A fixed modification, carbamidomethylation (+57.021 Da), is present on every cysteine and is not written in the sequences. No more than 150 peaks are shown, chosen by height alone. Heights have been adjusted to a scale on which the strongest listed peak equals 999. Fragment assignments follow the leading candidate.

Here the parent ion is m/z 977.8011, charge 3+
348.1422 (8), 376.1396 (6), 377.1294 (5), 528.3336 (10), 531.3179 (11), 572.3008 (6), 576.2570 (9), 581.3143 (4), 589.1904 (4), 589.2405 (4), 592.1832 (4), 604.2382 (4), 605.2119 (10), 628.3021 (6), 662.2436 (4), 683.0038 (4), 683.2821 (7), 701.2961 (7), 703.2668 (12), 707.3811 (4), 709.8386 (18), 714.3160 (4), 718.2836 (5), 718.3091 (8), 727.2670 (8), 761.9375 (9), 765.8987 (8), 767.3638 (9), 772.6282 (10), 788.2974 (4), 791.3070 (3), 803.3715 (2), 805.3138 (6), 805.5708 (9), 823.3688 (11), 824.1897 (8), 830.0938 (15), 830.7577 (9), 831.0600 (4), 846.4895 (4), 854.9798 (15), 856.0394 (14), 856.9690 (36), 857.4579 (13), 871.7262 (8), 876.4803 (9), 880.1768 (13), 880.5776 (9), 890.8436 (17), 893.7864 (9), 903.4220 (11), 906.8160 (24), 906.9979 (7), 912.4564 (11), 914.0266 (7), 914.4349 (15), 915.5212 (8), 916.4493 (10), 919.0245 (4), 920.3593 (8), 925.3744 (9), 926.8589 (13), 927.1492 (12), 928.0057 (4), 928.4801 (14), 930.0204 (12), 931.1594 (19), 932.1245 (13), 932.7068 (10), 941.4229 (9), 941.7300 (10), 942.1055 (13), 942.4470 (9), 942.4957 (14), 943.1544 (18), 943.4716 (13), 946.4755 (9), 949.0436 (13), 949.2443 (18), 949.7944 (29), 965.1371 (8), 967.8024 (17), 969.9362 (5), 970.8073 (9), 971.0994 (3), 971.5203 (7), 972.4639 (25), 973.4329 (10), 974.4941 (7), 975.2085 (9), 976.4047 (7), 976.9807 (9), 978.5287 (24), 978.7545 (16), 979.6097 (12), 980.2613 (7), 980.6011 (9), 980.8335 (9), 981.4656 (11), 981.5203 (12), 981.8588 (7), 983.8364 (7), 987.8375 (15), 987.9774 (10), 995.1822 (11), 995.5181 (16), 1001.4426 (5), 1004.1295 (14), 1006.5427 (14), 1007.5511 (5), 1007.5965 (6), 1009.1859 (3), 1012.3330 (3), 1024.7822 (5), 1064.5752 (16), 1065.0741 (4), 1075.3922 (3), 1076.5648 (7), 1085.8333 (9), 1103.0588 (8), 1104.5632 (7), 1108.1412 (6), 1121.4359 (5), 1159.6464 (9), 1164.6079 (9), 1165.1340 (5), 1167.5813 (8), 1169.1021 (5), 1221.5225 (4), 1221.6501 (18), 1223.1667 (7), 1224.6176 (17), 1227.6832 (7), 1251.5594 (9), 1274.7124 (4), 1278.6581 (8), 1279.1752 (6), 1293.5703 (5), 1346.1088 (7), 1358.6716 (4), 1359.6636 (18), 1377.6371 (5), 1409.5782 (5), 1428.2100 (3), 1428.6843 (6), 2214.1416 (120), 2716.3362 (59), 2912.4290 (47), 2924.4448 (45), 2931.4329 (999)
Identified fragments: 718.28 (b6); 788.30 (b7-NH3); 805.31 (b7); 856.97 (y15++); 920.36 (b8); 1006.54 (y18++); 1278.66 (y23++); 1358.67 (y24++); 2214.14 (y20); 2716.34 (y24)
Top hit: SQCNDLSDADLYPLSLDNTQGPRPVR, toss-up
Measured neutral mass: 2930.381 Da

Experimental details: Taxon: Arabidopsis thaliana. Recorded for this sample: material: seedlings; time: 10 days; extract: anti-GFP immunoprecipitation. Digested with trypsin. The fragmentation method was CID, and the measurements were made on timsTOF Pro.